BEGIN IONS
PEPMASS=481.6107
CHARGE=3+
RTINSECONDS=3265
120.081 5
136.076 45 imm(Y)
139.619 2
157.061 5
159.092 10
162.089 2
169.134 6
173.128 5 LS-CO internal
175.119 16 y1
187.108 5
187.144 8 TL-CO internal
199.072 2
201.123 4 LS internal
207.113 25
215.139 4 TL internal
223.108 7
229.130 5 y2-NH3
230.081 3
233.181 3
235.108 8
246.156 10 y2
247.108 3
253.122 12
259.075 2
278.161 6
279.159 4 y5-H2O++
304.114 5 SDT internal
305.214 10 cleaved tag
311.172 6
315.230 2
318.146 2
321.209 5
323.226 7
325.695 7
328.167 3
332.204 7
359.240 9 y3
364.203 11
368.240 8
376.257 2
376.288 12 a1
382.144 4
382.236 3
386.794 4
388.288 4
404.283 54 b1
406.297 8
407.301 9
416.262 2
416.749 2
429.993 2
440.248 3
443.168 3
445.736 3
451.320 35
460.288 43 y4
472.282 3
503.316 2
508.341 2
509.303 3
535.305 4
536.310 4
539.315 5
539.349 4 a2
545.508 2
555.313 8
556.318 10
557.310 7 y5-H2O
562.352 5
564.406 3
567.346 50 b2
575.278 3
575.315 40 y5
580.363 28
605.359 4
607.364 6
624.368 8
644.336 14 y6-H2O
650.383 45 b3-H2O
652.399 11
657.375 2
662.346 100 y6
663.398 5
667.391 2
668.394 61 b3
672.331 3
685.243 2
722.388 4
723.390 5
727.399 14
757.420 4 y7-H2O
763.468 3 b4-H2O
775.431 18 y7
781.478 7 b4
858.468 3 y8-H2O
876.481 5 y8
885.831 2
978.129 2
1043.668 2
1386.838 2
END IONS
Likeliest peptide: (tmtpro)-VYTLSDTIAR, probability 0.99
PTMs: a TMTpro tag on the N-terminus
Formula: C58[13C]7H108N14[15N]2O20
Calculated monoisotopic mass: 1441.8101 Da
Mass error: +0.1 ppm
Matched intensity: 59%
Taxon: Mus musculus
Observed mass: 1441.810 Da
Residues whose order the peaks leave open: none

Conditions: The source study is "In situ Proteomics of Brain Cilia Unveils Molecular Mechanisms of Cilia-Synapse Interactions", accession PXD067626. Sample: Mus musculus. Experimental condition: extract: streptavidin-enriched biotinylated proteins; fraction: fraction 6. Protease for the digest: trypsin. Fragmentation | HCD.